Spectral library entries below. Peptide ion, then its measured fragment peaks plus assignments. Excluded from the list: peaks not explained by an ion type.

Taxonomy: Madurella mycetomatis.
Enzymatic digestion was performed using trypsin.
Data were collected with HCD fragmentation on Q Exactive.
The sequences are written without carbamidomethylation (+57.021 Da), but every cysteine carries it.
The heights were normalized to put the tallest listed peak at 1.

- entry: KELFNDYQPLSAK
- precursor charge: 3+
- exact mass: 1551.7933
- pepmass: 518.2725
#mass  Intensity  Annotation
147.11  0.44  y1
201.12  0.31  y2-NH3
218.15  0.21  y2
240.13  0.16  b2-H2O
258.14  0.20  b2
280.17  0.13  int. PLS-H2O
298.17  0.23  int. PLS
305.18  0.60  y3
353.22  0.21  b3-H2O
369.21  0.12  int. PLSA
371.23  0.23  b3
377.14  0.14  int. FND
418.27  0.24  y4
515.32  1.00  y5
625.37  0.13  y6-H2O
626.36  0.33  y6-NH3
639.34  0.23  y11-H2O²⁺
730.34  0.11  b6-NH3
747.37  0.58  b6
How sure: almost certain

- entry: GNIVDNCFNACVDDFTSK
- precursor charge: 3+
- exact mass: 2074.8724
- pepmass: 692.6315
#mass  Intensity  Annotation
147.11  0.23  y1
155.05  0.23  b2-NH3
172.07  1.00  b2
185.17  0.34  int. IV-CO
213.16  0.19  int. IV
215.10  0.15  int. VD
216.13  0.15  y2-H2O
228.13  0.13  int. NI
230.08  0.20  int. DN
232.07  0.12  int. AC
234.14  0.43  y2
257.16  0.14  a3
275.08  0.15  int. NC
285.16  0.49  b3
328.19  0.15  int. IVD
329.15  0.14  int. VDN
330.13  0.11  int. VDD
335.19  0.50  y3
422.15  0.15  int. NCF
479.18  0.13  int. DDFT
482.26  0.30  y4
490.16  0.19  int. CVDD
597.29  0.44  y5
712.31  0.63  y6
773.32  0.17  b7
811.38  0.57  y7
971.41  0.51  y8
1042.45  0.22  y9
1156.51  0.16  y10
How sure: almost certain

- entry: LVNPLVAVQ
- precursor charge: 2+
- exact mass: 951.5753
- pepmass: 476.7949
#mass  Intensity  Annotation
143.12  0.08  int. VA-CO
147.08  1.00  y1
171.11  0.14  int. VA
183.15  0.22  int. PL-CO
185.16  0.35  a2
211.14  0.29  int. PL
212.10  0.16  int. NP
213.16  0.27  b2
214.12  0.13  int. VN
246.14  0.17  y2
310.21  0.31  int. PLV
325.19  0.30  int. NPL
381.25  0.34  int. PLVA
424.25  0.29  b4
How sure: almost certain

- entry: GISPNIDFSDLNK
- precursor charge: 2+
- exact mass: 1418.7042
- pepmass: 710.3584
#mass  Intensity  Annotation
143.12  0.75  a2
147.11  0.12  y1
157.10  0.17  int. SP-CO
167.08  0.18  int. SP-H2O
171.11  0.42  b2
183.11  0.12  int. IS-H2O
184.11  0.23  int. PN-CO
185.09  0.21  int. SP
200.14  0.16  int. NI-CO
201.12  0.15  int. IS
212.10  1.00  int. PN
228.13  0.16  int. NI
235.11  0.21  int. FS
240.13  0.07  b3-H2O
244.13  0.16  y2-NH3
258.14  0.09  b3
261.16  0.49  y2
263.10  0.15  int. DF
299.13  0.16  int. SPN
325.19  0.18  int. PNI
332.12  0.07  int. DFS-H2O
343.16  0.15  int. NID
350.13  0.17  int. DFS
374.24  0.26  y3
412.22  0.09  int. ISPN
440.21  0.32  int. PNID
465.16  0.15  int. DFSD
489.27  0.12  y4
576.30  0.36  y5
581.78  0.10  y10²⁺
723.37  0.38  y6
838.39  0.58  y7
951.48  0.31  y8
1048.49  0.07  y9-NH3
1065.52  0.25  y9
1162.58  0.10  y10
How sure: almost certain

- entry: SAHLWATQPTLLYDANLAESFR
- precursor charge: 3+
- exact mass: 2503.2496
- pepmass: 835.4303
#mass  Intensity  Annotation
171.11  0.16  int. PT-CO
175.12  0.46  y1
181.10  0.34  int. PT-H2O
199.11  0.16  int. PT
215.14  0.10  int. TL
228.13  0.11  int. NL
230.11  0.11  int. TQ
251.15  0.13  int. HL
278.12  0.15  b3-H2O
296.14  0.42  b3
381.22  0.11  a4
392.18  0.10  int. LYD
409.22  0.77  b4
538.26  0.23  y4
595.30  0.36  b5
609.30  0.47  y5
648.33  0.10  b6-H2O
666.34  0.56  b6
749.37  0.29  b7-H2O
767.39  0.15  b7
819.39  0.10  y7-NH3
877.43  0.28  b8-H2O
895.45  0.56  b8
907.47  0.88  y8
1022.49  0.63  y9
1075.53  0.20  b10-H2O
1185.56  1.00  y10
1298.63  0.35  y11
How sure: highly likely

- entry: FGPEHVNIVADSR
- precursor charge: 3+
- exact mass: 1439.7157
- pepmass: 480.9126
#mass  Intensity  Annotation
155.08  0.05  int. GP
158.09  0.10  y1-NH3
175.12  0.17  y1
177.10  0.09  a2
199.11  0.03  int. PE-CO
200.14  0.05  int. NI-CO
205.10  0.06  b2
209.14  0.09  int. HV-CO
227.10  0.03  int. PE
228.13  0.04  int. NI
237.13  0.07  int. HV
245.12  0.09  y2-NH3
249.10  0.08  int. EH-H2O
262.15  1.00  y2
267.11  0.07  int. EH
351.18  0.04  int. HVN
360.15  0.03  y3-NH3
364.16  0.07  int. PEH
377.18  0.05  y3
421.18  0.05  int. GPEH
431.19  0.04  b4
448.21  0.22  y4
463.23  0.03  int. PEHV
547.28  0.21  y5
568.25  0.05  b5
577.27  0.06  int. PEHVN
639.32  0.03  a6
660.37  0.09  y6
667.32  0.06  b6
757.39  0.05  y7-NH3
774.41  0.25  y7
781.37  0.07  b7
873.48  0.14  y8
1010.54  0.05  y9
How sure: almost certain